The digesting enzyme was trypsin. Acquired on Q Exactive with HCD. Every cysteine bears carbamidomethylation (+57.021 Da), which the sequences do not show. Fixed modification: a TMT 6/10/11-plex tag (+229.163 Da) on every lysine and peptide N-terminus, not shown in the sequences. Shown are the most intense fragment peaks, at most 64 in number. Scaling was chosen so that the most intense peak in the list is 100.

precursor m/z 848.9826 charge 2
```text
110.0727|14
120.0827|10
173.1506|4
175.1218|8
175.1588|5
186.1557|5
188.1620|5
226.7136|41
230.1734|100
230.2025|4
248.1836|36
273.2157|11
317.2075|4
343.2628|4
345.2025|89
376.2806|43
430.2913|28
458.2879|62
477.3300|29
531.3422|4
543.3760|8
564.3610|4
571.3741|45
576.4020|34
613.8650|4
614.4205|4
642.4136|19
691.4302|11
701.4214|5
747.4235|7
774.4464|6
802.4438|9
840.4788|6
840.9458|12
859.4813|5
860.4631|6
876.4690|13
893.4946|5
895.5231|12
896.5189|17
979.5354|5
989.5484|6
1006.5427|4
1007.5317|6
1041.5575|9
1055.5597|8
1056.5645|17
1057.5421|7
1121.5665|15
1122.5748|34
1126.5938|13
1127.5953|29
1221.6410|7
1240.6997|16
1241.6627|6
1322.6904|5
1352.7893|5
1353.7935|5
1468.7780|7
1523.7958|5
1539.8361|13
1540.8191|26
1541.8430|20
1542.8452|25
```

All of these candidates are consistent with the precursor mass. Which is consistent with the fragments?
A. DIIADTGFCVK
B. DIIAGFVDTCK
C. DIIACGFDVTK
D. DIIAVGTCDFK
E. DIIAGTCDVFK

The answer is DIIACGFDVTK, option C.

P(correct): 99%
Marked peaks:
whole tag	230.17
b1	345.20
b2	458.29
b3	571.37
y1	376.28
y3	576.40
y2	477.33
a2	430.29
b4	642.41
b8	1121.57
y8	1126.59
y6	895.52
y4	691.43
imm F	120.08
b5	802.44
a3	543.38
y7	1055.56
a5	774.45
p-17(2+)	840.48
a1	317.21
b7	1006.54
a4	614.42